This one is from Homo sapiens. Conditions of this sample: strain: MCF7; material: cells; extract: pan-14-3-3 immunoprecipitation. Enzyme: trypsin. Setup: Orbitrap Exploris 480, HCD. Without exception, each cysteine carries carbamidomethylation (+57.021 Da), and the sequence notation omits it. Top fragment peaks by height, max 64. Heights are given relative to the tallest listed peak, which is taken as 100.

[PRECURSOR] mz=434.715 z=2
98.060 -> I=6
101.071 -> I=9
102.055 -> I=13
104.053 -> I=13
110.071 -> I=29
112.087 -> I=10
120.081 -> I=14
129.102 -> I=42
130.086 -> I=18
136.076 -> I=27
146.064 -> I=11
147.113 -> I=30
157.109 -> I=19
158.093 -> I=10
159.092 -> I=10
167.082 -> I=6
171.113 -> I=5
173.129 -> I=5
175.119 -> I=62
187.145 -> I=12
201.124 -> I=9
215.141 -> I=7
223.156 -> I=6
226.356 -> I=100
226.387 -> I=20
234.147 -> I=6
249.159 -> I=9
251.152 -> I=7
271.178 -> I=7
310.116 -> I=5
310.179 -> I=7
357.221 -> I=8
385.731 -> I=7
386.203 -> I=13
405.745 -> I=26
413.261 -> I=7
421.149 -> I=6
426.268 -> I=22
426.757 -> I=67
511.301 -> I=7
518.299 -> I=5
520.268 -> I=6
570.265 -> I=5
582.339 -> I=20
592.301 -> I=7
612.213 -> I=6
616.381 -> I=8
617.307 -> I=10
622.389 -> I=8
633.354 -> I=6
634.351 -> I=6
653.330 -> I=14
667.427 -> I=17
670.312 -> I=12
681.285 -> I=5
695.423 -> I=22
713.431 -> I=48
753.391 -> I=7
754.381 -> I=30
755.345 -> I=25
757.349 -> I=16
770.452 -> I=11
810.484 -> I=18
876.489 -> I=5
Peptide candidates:
  LGQYMEK (prob. 0.50)
Fragment assignments: 101.071 = imm Q; 102.055 = imm E; 104.053 = imm M; 129.102 = y1-H2O; 130.086 = y1-NH3; 136.076 = imm Y; 147.113 = y1; 171.113 = b2; 271.178 = a3; 570.265 = y4; 681.285 = y5-NH3; 755.345 = y6